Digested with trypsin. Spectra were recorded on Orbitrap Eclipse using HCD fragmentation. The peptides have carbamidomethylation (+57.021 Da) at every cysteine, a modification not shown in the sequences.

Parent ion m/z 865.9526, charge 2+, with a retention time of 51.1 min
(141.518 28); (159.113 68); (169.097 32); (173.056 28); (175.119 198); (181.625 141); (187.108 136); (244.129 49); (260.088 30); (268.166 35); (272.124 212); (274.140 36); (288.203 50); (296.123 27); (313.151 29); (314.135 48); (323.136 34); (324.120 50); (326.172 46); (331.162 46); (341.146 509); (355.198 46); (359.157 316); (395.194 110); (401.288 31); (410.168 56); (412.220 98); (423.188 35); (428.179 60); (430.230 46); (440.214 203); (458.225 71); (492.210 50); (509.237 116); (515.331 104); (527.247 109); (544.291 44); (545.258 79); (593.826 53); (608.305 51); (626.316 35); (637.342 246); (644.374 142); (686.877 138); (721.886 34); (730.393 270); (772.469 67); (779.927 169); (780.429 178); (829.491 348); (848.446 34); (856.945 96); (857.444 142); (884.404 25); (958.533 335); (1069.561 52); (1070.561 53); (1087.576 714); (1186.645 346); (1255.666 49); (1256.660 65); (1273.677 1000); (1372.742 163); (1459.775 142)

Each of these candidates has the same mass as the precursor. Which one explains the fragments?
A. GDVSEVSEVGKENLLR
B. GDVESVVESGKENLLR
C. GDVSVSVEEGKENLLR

C, i.e. GDVSVSVEEGKENLLR.

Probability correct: 0.99
What each peak is:
- internal VS-CO, 159.113
- internal VS-H2O, 169.097
- b2, 173.056
- y1, 175.119
- internal VS, 187.108
- a3, 244.129
- b3, 272.124
- internal SVS, 274.140
- y2, 288.203
- a4, 331.162
- b4-H2O, 341.146
- b4, 359.157
- y3, 401.288
- a5, 430.230
- b5-H2O, 440.214
- b5, 458.225
- y4, 515.331
- b6-H2O, 527.247
- y9++, 544.291
- b6, 545.258
- y10++, 593.826
- b7-H2O, 626.316
- y11++, 637.342
- y5, 644.374
- y12++, 686.877
- y13-NH3++, 721.886
- y13++, 730.393
- y6, 772.469
- y14++, 779.927
- y14++ isotope, 780.429
- y7, 829.491
- p-H2O++, 856.945
- p-NH3++, 857.444
- b9-H2O, 884.404
- y8, 958.533
- y9-H2O, 1069.561
- y9-H2O isotope, 1070.561
- y9, 1087.576
- y10, 1186.645
- y11-H2O, 1255.666
- y11-NH3, 1256.660
- y11, 1273.677
- y12, 1372.742
- y13, 1459.775